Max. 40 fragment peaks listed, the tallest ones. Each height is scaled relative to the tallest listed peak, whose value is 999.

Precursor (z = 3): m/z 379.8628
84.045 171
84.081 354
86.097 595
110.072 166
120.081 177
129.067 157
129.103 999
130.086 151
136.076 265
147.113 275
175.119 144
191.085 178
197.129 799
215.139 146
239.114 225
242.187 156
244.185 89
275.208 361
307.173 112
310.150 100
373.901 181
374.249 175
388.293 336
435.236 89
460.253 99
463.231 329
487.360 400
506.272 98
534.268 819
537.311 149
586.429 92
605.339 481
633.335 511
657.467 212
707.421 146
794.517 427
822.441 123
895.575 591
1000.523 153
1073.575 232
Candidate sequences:
1. M[+15.9949]APDGLYAKR (prob. 0.99)
Chemical formula: C49H80N14O15S; Bond coverage: 6 of 9; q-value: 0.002; From protein: Interferon regulatory factor 4 (IRF4, Q15306); Protein positions: 319-328; Organism: Homo sapiens; Neutral mass: 1136.567 Da; Order not fixed by the main ion series: M1-A2, G5-L6, A8-K9
Interpreted peaks: {"84.081": "Imm-K-NH3", "86.097": "Imm-L/I", "136.076": "Imm-Y", "175.119": "y1+", "191.085": "a2+", "307.173": "y8+++", "374.249": "y3+", "460.253": "y8++", "537.311": "y4+", "707.421": "y6+", "822.441": "y7+"}
Looks chimeric with: EITHAVVIKK, 3+, precursor 379.90. Ions: y1+ 147.113, y2+ 275.208, y3+ 388.293, y4+ 487.360, y5+ 586.429, y6+ 657.467, y7+ 794.517, y8+ 895.575

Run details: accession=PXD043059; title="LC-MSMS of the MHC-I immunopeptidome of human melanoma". In terms of species, the sample is from Homo sapiens. Recorded for this sample: extract: MHC class I immunoprecipitated peptides. The spectra come from peptides that were not subjected to protease digestion. MS used: orbitrap.